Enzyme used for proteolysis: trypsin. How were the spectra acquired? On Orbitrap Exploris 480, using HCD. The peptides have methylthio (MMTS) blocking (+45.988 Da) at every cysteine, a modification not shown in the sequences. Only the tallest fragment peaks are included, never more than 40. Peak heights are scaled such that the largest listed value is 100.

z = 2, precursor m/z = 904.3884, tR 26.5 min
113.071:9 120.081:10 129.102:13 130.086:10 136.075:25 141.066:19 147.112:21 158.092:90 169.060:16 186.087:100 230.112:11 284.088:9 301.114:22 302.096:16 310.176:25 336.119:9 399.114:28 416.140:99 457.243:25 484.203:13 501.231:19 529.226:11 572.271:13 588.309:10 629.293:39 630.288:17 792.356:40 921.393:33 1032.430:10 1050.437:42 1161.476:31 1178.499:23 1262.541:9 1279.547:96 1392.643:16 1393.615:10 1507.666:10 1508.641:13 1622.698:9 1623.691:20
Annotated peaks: nothing assigned
Proposed sequence: unknown
Observed mass: 1806.762 Da